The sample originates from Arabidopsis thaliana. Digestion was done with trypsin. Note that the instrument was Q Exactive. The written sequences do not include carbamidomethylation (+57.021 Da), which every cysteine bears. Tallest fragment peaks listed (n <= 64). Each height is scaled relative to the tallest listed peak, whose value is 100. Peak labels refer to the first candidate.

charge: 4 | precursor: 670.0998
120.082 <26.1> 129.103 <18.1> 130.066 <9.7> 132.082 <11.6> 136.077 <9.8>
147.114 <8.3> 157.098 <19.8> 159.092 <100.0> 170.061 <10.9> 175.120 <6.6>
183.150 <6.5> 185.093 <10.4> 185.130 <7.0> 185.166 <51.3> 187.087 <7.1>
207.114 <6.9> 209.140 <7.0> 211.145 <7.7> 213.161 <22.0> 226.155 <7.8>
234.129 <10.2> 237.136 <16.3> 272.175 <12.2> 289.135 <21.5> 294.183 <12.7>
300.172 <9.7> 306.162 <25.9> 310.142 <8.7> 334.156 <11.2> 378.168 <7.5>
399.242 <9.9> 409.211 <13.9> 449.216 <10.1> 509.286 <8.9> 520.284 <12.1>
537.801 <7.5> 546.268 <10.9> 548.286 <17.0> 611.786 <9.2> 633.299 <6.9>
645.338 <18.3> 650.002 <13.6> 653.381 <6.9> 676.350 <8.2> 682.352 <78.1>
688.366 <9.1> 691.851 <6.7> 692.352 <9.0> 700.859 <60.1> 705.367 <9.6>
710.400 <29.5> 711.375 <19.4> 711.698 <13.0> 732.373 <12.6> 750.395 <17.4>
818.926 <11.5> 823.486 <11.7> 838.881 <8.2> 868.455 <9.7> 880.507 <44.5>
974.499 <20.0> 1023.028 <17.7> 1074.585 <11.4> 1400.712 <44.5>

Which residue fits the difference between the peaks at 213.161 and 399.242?
gap=186.081; residue=tryptophan (W); residue mass=186.079

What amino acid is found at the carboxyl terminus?
R = arginine.

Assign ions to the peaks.
175.120  y1
272.175  y2
653.381  y6
710.400  y7
823.486  y8
880.507  y9
509.286  y10^2+
1074.585  y11
537.801  y11^2+
1400.712  y14
700.859  y14^2+
750.395  y15^2+
818.926  y16^2+
868.455  y17^2+
974.499  y19^2+
650.002  y19^3+
1023.028  y20^2+
682.352  y20^3+
645.338  y24^4+
213.161  b2
399.242  b3
691.851  y14-H2O^2+
692.352  y14-NH3^2+
185.166  a2
157.098  internal SP-CO
183.150  internal PL-CO
185.093  internal SP
209.140  internal VH-CO
211.145  internal PL
237.136  internal VH
300.172  internal LW
306.162  internal WF-CO
310.142  internal PPD
334.156  internal WF
409.211  internal PPDV
449.216  internal PDVH
546.268  internal PPDVH
548.286  internal PDVHV
120.082  imm(F)
159.092  imm(W)

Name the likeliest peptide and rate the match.
VLWFSPPDVHVPNDGHGLGNGPLPR
Assignment confidence: very high, 99%
Next best: none